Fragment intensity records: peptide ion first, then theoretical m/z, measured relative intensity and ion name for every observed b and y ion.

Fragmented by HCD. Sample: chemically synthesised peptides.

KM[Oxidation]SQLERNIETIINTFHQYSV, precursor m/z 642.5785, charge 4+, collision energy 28
118.086 → 44 = y(1)
205.118 → 36 = y(2)
449.563 → 7 = b(11)^3+
498.233 → 6 = y(8)^2+
554.775 → 5 = y(9)^2+
558.795 → 7 = b(9)^2+
596.649 → 10 = b(15)^3+
623.316 → 20 = b(10)^2+
673.840 → 76 = b(11)^2+
691.358 → 13 = b(17)^3+
730.382 → 100 = b(12)^2+
734.044 → 52 = b(18)^3+
786.924 → 22 = b(13)^2+
788.399 → 52 = b(19)^3+
817.409 → 63 = b(20)^3+
843.946 → 6 = b(14)^2+
881.415 → 12 = y(7)
995.458 → 23 = y(8)
1036.533 → 5 = b(17)^2+

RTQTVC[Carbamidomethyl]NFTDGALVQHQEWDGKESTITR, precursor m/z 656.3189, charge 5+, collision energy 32
175.119 → 24 = y(1)
244.135 → 13 = b(4)^2+
258.156 → 6 = b(2)
276.167 → 7 = y(2)
293.669 → 9 = b(5)^2+
373.684 → 6 = b(6)^2+
386.215 → 26 = b(3)
389.251 → 5 = y(3)
446.248 → 42 = y(8)^2+
487.262 → 70 = b(4)
503.762 → 9 = y(9)^2+
504.240 → 34 = b(8)^2+
554.764 → 11 = b(9)^2+
577.330 → 34 = y(5)
586.331 → 100 = b(5)
596.801 → 18 = y(10)^2+
605.299 → 15 = y(15)^3+
642.994 → 13 = y(16)^3+
661.323 → 19 = y(11)^2+
666.673 → 6 = y(17)^3+
685.680 → 36 = y(18)^3+
706.373 → 49 = y(6)
724.022 → 45 = y(19)^3+
725.352 → 21 = y(12)^2+
746.361 → 45 = b(6)
757.705 → 37 = y(20)^3+
793.882 → 48 = y(13)^2+
796.366 → 6 = b(20)^3+
806.728 → 10 = y(21)^3+
834.468 → 7 = y(7)
857.911 → 25 = y(14)^2+
860.404 → 73 = b(7)
891.489 → 27 = y(8)
907.445 → 38 = y(15)^2+
963.987 → 21 = y(16)^2+
999.506 → 6 = y(17)^2+
1006.516 → 22 = y(9)
1028.016 → 24 = y(18)^2+
1085.530 → 20 = y(19)^2+
1136.054 → 7 = y(20)^2+
1192.596 → 11 = y(10)
1280.569 → 7 = b(11)
1321.638 → 8 = y(11)
1449.697 → 7 = y(12)

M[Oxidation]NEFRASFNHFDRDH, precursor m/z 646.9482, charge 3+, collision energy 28
156.077 → 66 = y(1)
262.086 → 19 = b(2)
271.104 → 6 = y(2)
345.154 → 11 = y(5)^2+
391.128 → 14 = b(3)
413.683 → 54 = y(6)^2+
426.687 → 7 = b(7)^2+
427.205 → 17 = y(3)
470.705 → 16 = y(7)^2+
542.232 → 49 = y(4)
544.239 → 8 = y(8)^2+
557.243 → 13 = b(9)^2+
625.772 → 40 = b(10)^2+
689.300 → 100 = y(5)
699.306 → 14 = b(11)^2+
701.324 → 6 = y(11)^2+
756.820 → 12 = b(12)^2+
774.858 → 21 = y(12)^2+
826.359 → 19 = y(6)
834.870 → 4 = b(13)^2+
839.379 → 18 = y(13)^2+
852.367 → 11 = b(7)
892.384 → 48 = b(14)^2+
896.401 → 10 = y(14)^2+
940.402 → 8 = y(7)
999.435 → 12 = b(8)
1113.478 → 35 = b(9)